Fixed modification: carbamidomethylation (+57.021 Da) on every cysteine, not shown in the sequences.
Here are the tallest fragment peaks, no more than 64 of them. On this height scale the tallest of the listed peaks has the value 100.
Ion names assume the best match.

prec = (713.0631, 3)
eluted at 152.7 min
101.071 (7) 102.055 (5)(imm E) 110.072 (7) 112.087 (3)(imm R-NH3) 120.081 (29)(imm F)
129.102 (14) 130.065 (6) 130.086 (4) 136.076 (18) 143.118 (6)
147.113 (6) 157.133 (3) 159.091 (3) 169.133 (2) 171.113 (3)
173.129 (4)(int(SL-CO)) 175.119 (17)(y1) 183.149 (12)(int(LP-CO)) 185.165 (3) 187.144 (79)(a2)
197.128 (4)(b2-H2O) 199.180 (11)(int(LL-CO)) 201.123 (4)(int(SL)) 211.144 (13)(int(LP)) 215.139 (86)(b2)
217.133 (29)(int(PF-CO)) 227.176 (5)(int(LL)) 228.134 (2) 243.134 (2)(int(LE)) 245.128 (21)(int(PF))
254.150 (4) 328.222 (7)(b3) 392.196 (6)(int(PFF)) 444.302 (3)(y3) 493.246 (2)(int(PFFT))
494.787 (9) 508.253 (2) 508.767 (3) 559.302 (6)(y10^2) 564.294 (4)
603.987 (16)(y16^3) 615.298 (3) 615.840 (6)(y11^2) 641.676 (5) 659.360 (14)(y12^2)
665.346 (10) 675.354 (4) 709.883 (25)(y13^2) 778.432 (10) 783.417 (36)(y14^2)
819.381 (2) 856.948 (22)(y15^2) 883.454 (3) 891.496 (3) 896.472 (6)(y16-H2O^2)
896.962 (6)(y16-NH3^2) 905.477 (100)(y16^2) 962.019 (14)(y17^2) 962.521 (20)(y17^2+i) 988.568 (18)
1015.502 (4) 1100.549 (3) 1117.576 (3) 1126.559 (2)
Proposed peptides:
#1 TLLPFFTSLTGGSLEELRR	0.99
Mods: none
Chemical formula: C97H157N25O29
Share of listed intensity explained: 78%
Cleavages seen: 10 of 18
Source protein: DNA-dependent protein kinase catalytic subunit (PRKDC, P78527)
Residues: 1694-1712
Organism: Homo sapiens
Precursor neutral mass: 2136.167 Da

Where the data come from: The material is from Homo sapiens. Conditions of this sample: strain: primary erythroid progenitor (CFU-E) cells; material: whole cell lysate; clinical group: healthy donor; treatment: unstimulated, growth factor deprived; method: label-free LC-MS/MS, Q Exactive. MS/MS fragmentation: HCD.